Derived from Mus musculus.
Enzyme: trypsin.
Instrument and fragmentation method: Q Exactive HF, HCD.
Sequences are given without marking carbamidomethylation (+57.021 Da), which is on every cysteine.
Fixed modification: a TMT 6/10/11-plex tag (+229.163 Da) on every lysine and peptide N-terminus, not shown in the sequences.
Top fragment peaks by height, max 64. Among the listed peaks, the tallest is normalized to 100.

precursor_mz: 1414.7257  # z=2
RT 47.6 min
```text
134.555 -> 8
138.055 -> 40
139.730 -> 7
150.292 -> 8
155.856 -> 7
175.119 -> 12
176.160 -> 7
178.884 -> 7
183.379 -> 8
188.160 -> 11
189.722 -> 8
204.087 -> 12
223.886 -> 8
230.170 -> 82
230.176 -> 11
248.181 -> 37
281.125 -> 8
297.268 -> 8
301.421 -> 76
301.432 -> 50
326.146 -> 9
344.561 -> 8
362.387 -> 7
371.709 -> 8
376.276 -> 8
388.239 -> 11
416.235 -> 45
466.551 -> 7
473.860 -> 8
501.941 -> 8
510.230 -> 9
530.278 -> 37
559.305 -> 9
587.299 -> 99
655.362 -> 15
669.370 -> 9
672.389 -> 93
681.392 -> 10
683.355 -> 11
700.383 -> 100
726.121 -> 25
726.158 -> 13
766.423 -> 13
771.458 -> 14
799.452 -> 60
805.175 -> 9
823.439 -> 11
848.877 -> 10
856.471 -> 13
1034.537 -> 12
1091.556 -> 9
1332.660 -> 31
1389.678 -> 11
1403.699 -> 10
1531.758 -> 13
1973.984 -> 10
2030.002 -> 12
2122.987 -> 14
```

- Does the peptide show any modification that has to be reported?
  No.

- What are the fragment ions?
  - b(5), 700.38
- b(4), 587.30
- a(5), 672.39
- intact tag, 230.17
- b(6), 799.45
- b(2), 416.24
- b(3), 530.28
- y(15), 1332.66
- a(6), 771.46
- y(18), 1531.76
- y(8), 766.42
- b(7), 856.47
- y(24), 2030.00
- y(1), 175.12
- y(11), 1034.54
- y(9), 823.44
- b(5)-NH3, 683.36
- a(2), 388.24
- y(16), 1403.70
- y(7), 669.37
- internal GPNG, 326.15
- y(12), 1091.56
- a(4), 559.31
- internal PSGPNG, 510.23

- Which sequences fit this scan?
    GENGIVGPTGSVGAAGPSGPNGPPGPVGSR - 99%

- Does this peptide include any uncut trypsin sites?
  Missed sites: 0.

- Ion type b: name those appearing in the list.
  b2, b3, b4, b5, b6 and b7.

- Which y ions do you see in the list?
  y1, y7, y8, y9, y11, y12, y15, y16, y18 and y24.

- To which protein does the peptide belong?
  Collagen alpha-2(I) chain (Col1a2, Q01149), residues 754 to 783.